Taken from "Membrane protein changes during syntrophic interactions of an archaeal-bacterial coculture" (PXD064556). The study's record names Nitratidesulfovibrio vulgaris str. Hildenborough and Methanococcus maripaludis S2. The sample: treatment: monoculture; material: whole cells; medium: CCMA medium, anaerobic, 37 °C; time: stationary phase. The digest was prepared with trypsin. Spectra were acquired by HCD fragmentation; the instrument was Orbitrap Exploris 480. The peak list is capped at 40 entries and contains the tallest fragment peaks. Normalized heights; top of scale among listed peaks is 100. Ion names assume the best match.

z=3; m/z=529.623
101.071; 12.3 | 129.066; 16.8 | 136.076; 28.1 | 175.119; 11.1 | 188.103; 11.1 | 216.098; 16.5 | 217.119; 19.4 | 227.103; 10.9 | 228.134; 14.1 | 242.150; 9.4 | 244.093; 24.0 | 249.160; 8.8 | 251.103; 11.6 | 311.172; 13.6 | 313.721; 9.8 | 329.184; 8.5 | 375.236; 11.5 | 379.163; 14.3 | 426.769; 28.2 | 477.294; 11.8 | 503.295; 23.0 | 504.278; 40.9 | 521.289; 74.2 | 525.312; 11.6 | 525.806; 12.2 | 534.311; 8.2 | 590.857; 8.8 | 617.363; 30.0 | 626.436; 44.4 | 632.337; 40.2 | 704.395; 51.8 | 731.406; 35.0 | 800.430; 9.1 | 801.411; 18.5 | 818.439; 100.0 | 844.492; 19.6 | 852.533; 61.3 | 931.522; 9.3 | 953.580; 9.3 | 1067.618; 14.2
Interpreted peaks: 852.53: y_7, 626.44: y_5, 426.77: y_7^2, 136.08: imm Y, 244.09: b_3, 129.07: b_2, 216.10: a_3, 1067.62: y_9, 311.17: int INT-18, 101.07: a_2, 525.81: y_9-17^2, 477.29: y_8^2, 525.31: y_9-18^2, 175.12: y_1, 313.72: y_5^2, 953.58: y_8, 590.86: y_10^2, 329.18: int INT, 534.31: y_9^2
Interpretation: AGDYINTPEPLLKR
Confidence: weak
Other possibilities: AGDYINTPEPILKR, weak
Neutral mass: 1585.847 Da